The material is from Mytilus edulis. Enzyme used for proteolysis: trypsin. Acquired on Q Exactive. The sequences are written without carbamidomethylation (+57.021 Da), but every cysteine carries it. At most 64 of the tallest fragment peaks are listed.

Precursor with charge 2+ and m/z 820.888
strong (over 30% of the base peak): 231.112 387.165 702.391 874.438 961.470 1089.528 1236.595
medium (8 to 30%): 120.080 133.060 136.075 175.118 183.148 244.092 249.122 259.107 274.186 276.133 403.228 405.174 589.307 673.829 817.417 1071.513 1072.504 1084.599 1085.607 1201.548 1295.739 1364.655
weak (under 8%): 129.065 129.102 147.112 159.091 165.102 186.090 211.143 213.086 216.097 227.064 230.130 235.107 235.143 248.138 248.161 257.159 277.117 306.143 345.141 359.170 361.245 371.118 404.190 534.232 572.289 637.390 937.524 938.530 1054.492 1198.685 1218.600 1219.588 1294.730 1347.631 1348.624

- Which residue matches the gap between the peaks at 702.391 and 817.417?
  Observed difference: 115.026. Matching residue: aspartate (D). Residue mass: 115.027.

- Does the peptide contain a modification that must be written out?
  No modifications to list.

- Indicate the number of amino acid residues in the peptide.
  Peptide length = 13 residues.

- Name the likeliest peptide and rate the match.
  EFQFQSGDLWEVR
Match probability: 99%

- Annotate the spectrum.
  {"y1": 175.118, "y2": 274.186, "y3": 403.228, "y4": 589.307, "y5": 702.391, "y6": 817.417, "y7": 874.438, "y8": 961.470, "y9": 1089.528, "y10": 1236.595, "y11": 1364.655, "b2": 277.117, "b3": 405.174, "y2-NH3": 257.159, "y9-H2O": 1071.513, "y9-NH3": 1072.504, "y11-NH3": 1347.631, "y11-H2O++": 673.829, "b2-H2O": 259.107, "b3-H2O": 387.165, "b4-H2O": 534.232, "a2": 249.122, "internal-QS": 216.097, "internal-FQ-CO": 248.138, "internal-FQ": 276.133, "internal-QFQ": 404.190, "immonium F": 120.080, "immonium W": 159.091, "y11-NH3 isotope": 1348.624}

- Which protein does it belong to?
  TAGLN (MEDL_63466, A0A8S3V391), residues 116 to 128.

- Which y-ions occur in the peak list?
  y1, y2, y3, y4, y5, y6, y7, y8, y9, y10 and y11.

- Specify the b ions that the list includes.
  b2 and b3.

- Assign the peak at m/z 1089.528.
  m/z 1089.528: y9, the last 9 residues (QSGDLWEVR), charge 1+.